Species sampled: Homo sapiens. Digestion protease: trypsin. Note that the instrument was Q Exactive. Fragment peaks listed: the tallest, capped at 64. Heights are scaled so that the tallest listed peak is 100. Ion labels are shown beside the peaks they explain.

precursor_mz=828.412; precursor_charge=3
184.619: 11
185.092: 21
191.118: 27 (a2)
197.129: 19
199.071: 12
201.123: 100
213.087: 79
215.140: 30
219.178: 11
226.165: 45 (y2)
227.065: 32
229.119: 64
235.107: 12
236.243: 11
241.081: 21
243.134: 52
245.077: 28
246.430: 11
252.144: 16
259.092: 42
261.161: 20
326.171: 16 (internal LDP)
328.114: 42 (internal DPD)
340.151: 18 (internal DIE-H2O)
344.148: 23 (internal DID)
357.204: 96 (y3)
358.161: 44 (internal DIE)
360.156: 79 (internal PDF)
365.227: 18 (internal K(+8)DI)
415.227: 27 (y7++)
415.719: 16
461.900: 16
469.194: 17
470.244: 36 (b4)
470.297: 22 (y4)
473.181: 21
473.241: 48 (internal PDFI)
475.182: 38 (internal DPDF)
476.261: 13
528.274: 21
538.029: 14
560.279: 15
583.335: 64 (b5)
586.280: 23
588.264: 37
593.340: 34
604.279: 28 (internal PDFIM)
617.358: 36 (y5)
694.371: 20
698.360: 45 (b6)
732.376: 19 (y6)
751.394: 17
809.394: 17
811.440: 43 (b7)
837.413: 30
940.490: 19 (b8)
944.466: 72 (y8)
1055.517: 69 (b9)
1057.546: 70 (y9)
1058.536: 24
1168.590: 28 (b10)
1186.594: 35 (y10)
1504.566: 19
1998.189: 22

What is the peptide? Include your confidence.
#1 AFK(+8)DIDIEDLEELDPDFIMAK(+8) (0.99)

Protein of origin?
Eukaryotic translation initiation factor 3 subunit A (EIF3A, Q14152), residues 652 to 672.

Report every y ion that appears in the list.
y2, y3, y4, y5, y6, y7, y8, y9 and y10.

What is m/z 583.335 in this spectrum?
You are looking at b5 at m/z 583.335, which corresponds to the first 5 residues (AFKDI), charge 1+.

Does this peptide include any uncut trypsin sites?
No, none.